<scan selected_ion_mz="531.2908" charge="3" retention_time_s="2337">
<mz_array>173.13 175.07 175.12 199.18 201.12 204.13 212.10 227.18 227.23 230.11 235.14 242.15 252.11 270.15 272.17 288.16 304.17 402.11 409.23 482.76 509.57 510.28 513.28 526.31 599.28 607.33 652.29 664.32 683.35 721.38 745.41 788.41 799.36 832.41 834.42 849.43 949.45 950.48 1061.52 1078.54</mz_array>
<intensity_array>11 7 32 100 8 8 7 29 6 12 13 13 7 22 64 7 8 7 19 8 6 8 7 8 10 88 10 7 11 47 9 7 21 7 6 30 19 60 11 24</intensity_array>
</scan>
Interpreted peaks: 175.12: y1 +R | 272.17: y2 +P | 409.23: y3 +H | 510.28: y4 +T | 607.33: y5 +P | 304.17: y5^2 | 721.38: y6 +N | 849.43: y7 +Q | 950.48: y8 +T | 1078.54: y9 +Q | 683.35: y12^2 +SSL | 227.18: b2 +LL | 832.41: y7-NH3 | 1061.52: y9-NH3 | 199.18: a2 | 173.13: int(LS-CO) | 175.07: int(SS) | 201.12: int(LS) | 212.10: int(NP) | 230.11: int(QT) | 242.15: int(LQ) | 270.15: int(LSS-H2O) | 288.16: int(LSS)
Candidate peptides: {"LLSSLQTQNPTHPR": "firm, 99%"}
Modified residues: none | Error: +1.7 ppm | Intensity explained: 80% | Bond coverage: 10 of 13 | From protein: Signal recognition particle subunit SRP72 (srp72, A0AC58H971) | Residues: 323-336 | Precursor neutral mass: 1590.851 Da | Residues the ladder does not order: S3-L5

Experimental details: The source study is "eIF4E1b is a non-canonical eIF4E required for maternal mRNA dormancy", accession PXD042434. organism=Danio rerio. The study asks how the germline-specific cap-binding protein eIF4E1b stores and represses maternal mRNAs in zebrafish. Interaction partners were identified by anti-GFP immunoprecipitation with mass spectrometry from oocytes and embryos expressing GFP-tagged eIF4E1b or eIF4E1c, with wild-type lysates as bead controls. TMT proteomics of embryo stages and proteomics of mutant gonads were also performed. Anti-GFP agarose immunoprecipitation from oocyte or embryo lysates, on-bead tryptic digestion; nanoLC (PepMap C18, 120 min gradient) on Orbitrap Exploris 480 or Orbitrap Eclipse with FAIMS, data-dependent acquisition. Proteins were subjected to digestion with trypsin. Which fragmentation method? HCD.